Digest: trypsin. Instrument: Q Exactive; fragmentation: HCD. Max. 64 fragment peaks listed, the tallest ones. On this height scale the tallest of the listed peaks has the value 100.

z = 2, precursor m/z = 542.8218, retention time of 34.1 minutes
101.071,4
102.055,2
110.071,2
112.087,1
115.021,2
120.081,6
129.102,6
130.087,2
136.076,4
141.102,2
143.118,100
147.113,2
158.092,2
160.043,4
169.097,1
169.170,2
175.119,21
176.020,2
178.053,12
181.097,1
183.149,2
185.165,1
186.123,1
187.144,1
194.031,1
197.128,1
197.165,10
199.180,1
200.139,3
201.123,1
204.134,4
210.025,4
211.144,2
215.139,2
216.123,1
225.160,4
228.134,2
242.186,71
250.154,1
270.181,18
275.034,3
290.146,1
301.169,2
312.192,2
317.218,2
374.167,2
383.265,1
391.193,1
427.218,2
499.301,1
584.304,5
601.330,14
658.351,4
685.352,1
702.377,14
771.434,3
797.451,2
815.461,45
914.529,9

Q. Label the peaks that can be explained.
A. 175.119 -> y1 +R, 290.146 -> y2 +D, 391.193 -> y3 +T, 601.330 -> y5 +PL, 301.169 -> y5 2+, 702.377 -> y6 +T, 815.461 -> y7 +I, 914.529 -> y8 +V, 270.181 -> b2 +(+57.02)-LV, 383.265 -> b3 +I, 158.092 -> y1-NH3, 374.167 -> y3-NH3, 584.304 -> y5-NH3, 685.352 -> y6-NH3, 797.451 -> y7-H2O, 143.118 -> a1, 242.186 -> a2, 183.149 -> PL-CO internal, 187.144 -> IT-CO internal, 197.128 -> IT-H2O internal, 211.144 -> PL internal, 215.139 -> IT internal, 312.192 -> ITP internal, 427.218 -> PLTD internal, 112.087 -> R-NH3 immonium

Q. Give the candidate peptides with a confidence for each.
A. (+57.02)-LVITPLTDR (probable)

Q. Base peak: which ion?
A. Ion: a1. m/z: 143.118. Corresponds to the first residue (L), charge 1+, minus CO.

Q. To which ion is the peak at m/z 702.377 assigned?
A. The m/z 702.377 peak is y6, meaning the last 6 residues (TPLTDR), charge 1+.